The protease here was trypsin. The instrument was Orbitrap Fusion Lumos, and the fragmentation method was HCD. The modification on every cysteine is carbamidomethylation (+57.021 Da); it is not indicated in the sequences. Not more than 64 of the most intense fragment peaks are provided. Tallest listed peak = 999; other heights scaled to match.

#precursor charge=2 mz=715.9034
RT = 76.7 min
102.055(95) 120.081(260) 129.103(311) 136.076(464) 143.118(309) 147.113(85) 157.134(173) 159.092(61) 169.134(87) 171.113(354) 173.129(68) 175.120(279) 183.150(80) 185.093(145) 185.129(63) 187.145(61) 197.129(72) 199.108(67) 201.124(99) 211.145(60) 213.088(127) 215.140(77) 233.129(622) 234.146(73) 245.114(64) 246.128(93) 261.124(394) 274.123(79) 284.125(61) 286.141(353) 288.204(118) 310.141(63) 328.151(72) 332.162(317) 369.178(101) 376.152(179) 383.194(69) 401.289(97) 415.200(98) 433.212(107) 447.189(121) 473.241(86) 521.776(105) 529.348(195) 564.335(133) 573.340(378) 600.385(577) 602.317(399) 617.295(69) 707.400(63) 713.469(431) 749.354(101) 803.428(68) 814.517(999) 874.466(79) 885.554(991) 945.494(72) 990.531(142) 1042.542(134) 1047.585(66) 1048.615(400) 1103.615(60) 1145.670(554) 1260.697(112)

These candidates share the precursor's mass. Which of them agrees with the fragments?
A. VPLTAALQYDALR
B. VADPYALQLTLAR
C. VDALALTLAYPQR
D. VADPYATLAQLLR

Pick D, VADPYATLAQLLR.

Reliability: confident
Ion assignments:
- imm(Y), 136.076
- a2, 143.118
- int LA-CO, 157.134
- b2, 171.113
- y1, 175.120
- int DP-CO, 185.093
- int LA, 185.129
- int TL-CO, 187.145
- int TL-H2O, 197.129
- int DP, 213.088
- int TL, 215.140
- int PY-CO, 233.129
- int PY, 261.124
- int ADP, 284.125
- b3, 286.141
- y2, 288.204
- int PYA, 332.162
- int DPY, 376.152
- b4, 383.194
- y3, 401.289
- int PYAT, 433.212
- int ADPY, 447.189
- y4, 529.348
- y10-H2O 2+, 564.335
- y10 2+, 573.340
- y5, 600.385
- b6, 617.295
- parent-NH3 2+, 707.400
- y6, 713.469
- y7, 814.517
- y8, 885.554
- y9, 1048.615
- y10, 1145.670
- y11, 1260.697